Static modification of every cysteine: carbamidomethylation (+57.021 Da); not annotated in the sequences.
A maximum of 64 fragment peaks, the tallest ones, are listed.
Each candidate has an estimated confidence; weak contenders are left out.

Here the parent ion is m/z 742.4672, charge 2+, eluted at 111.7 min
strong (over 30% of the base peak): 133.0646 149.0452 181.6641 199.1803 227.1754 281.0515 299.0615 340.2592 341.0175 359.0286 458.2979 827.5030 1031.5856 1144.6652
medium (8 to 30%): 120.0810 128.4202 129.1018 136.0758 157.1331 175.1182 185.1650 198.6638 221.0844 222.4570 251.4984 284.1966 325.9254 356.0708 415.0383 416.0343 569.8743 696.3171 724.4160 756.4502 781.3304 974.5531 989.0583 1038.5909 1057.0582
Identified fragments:
- y4, 458.2979
- y8, 756.4502
- y9 +A, 827.5030
- y10 +F, 974.5531
- y11 +G, 1031.5856
- y12 +I, 1144.6652
- b2 +LL, 227.1754
- b3 +L, 340.2592
- y1-H2O, 129.1018
- a2, 199.1803
- int LIG, 284.1966
- imm(F), 120.0810
Interpretation: LLLIGFAAGAVPTLK (0.99)
Modifications: none
Chemical formula: C72H122N16O17
Mass error: +1.7 ppm
Bonds covered: 7 of 14
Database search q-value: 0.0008
Organism: Mycobacterium tuberculosis
Observed mass: 1482.920 Da
Stretches of unproven order: A8-V11, P12-K15

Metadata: The sample is from Mycobacterium tuberculosis H37Rv. The peptides result from digestion with trypsin. Spectrometer: Orbitrap Eclipse.